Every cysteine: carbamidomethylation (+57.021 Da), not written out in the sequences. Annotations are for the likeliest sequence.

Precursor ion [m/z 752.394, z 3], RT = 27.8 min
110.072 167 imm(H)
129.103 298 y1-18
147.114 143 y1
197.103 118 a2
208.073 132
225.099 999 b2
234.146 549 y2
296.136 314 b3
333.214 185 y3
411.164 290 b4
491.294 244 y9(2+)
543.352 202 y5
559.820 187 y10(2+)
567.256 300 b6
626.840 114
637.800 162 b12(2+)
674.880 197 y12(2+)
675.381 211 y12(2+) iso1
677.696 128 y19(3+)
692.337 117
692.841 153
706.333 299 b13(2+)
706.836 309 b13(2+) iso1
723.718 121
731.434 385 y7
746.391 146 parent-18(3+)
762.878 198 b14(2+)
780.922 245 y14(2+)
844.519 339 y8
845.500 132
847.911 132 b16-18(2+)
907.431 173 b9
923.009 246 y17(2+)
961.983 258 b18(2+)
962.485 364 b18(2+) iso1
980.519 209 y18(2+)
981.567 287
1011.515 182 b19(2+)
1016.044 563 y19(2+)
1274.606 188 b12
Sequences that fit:
- SHAN[+0.9840]GVKPDVMHHISTPLVSK [0.99]
Modifications: deamidation on N4
From protein: E3 ubiquitin-protein ligase pellino homolog 3 (PELI3, Q8N2H9)
Measured neutral mass: 2254.160 Da
Residues the ladder does not order: S1-H2, G5-V6, P8-D9, V10-M11, S15-T16, P17-L18

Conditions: organism=Homo sapiens. Protein cleavage by trypsin. MS/MS fragmentation: HCD.